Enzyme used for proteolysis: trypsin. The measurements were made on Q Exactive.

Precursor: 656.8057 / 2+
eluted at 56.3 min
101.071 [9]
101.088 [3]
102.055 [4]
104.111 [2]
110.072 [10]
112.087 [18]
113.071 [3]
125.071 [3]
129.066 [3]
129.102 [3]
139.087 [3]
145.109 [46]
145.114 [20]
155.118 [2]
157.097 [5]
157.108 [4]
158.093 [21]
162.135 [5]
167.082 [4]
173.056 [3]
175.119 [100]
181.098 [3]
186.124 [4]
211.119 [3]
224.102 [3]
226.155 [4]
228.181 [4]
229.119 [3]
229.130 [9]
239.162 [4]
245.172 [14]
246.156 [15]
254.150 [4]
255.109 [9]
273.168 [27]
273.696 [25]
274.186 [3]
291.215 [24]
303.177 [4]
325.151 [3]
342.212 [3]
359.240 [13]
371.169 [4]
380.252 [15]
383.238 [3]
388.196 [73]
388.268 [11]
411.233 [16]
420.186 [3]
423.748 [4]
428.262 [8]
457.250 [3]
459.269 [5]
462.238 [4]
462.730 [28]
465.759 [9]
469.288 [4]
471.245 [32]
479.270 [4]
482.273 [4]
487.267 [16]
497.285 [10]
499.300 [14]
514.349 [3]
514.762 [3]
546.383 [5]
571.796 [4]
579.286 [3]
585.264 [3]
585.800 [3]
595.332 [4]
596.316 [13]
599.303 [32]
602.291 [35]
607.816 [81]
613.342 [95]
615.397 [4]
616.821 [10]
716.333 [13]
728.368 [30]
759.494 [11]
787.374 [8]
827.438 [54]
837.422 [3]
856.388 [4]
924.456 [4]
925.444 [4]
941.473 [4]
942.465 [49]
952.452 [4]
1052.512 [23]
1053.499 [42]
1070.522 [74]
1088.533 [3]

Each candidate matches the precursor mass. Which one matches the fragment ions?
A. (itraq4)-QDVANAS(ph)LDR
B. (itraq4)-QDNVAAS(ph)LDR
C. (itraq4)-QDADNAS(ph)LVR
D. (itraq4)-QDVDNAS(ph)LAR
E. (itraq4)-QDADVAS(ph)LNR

(itraq4)-QDVDNAS(ph)LAR, listed as D.

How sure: high
Annotation: 175.119: y1; 613.342: y6-H3PO4; 607.816: precursor-H3PO4^2; 388.196: b2; 827.438: y8-H3PO4; 942.465: y9-H3PO4; 145.109: tag ion; 602.291: b4; 728.368: y7-H3PO4; 273.168: b1; 158.093: y1-NH3; 112.087: immonium R-NH3; 487.267: b3; 246.156: y2; 245.172: a1; 499.300: y5-H3PO4; 359.240: y3; 716.333: b5; 229.130: y2-NH3; 101.071: immonium Q; 428.262: y4-H3PO4; 787.374: b6; 459.269: a3; 371.169: b2-NH3; 856.388: b7-H3PO4; 157.108: y1-H2O; 585.264: b4-NH3; 342.212: y3-NH3